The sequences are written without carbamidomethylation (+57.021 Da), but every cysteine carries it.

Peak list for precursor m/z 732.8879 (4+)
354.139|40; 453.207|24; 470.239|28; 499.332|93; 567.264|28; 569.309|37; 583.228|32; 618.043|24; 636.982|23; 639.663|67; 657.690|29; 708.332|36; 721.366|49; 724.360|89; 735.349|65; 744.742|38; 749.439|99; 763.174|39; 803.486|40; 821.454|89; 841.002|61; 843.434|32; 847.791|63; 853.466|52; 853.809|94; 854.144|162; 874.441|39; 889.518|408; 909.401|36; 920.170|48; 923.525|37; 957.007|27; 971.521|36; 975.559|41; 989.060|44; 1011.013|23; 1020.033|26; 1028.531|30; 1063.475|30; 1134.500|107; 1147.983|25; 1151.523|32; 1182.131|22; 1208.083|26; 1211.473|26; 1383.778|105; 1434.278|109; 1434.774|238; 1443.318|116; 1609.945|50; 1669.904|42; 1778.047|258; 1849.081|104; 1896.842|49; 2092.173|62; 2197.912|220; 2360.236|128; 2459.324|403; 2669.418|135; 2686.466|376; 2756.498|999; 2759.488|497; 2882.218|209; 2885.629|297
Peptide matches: no confident match

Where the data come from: The sample was prepared from Escherichia coli. Sample details: material: affinity-purified GFP-mCherry reporter protein; extract: trypsin and chymotrypsin digest. Proteolysis was carried out with trypsin. Instrument of acquisition: timsTOF Pro.